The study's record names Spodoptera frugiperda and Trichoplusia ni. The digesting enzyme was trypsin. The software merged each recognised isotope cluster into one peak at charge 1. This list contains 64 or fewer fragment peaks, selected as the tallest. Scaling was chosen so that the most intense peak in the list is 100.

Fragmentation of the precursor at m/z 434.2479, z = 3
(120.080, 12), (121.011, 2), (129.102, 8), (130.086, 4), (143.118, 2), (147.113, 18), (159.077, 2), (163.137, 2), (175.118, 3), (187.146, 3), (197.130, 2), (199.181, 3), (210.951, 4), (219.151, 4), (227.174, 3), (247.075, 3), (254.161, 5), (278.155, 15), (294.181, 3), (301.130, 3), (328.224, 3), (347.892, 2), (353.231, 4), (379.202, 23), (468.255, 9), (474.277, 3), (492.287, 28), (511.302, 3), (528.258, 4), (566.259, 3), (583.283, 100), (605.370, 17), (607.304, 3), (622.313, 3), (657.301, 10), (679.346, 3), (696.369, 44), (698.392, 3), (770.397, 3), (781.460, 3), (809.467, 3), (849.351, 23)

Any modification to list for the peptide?
No, none to report.

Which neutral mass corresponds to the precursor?
Taking the proton mass 1.00728 off the m/z and then multiplying by 3 gives 1299.722 Da.

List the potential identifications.
RPVDDLLLTMK
Confidence: very high, 99%

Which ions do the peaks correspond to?
mz,ion
129.102,y1-H2O
130.086,y1-NH3
147.113,y1
197.130,PV internal
199.181,LL-CO internal
227.174,LL internal
254.161,b2
278.155,y2
294.181,y5-H2O(2+)
328.224,LLT internal
353.231,b3
379.202,y3
468.255,b4
474.277,y4-H2O
492.287,y4
566.259,b5-NH3
583.283,b5
605.370,y5
679.346,b6-NH3
696.369,b6

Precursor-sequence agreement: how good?
From the calculated m/z, 434.2480, an error of -0.1 ppm follows.